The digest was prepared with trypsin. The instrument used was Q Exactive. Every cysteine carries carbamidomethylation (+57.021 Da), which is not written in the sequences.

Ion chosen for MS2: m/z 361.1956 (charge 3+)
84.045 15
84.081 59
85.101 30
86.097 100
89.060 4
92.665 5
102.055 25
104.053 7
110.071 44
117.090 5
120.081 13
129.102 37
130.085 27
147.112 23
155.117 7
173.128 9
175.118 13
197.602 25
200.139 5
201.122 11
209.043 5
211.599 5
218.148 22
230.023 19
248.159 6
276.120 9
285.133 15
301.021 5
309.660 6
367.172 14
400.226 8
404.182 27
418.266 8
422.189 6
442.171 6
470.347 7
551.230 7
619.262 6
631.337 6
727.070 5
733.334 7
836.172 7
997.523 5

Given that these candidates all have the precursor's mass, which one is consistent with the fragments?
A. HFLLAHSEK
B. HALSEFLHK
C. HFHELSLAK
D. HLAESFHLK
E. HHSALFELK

C; HFHELSLAK. The matched b and y ions number 2 for A, 1 for B, 8 for C, 1 for D and 1 for E.

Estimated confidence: confident
Ion assignments: y1 = 147.112; y2 = 218.148; y4 = 418.266; b2 = 285.133; b3 = 422.189; b3++ = 211.599; b4 = 551.230; b4++ = 276.120; y1-H2O = 129.102; y1-NH3 = 130.085; y2-H2O = 200.139; y2-NH3 = 201.122; b3-H2O = 404.182; b6-H2O = 733.334; b6-H2O++ = 367.172; E-H2O immonium = 84.045; K-NH3 immonium = 84.081; L/I immonium = 86.097; E immonium = 102.055; H immonium = 110.071; F immonium = 120.081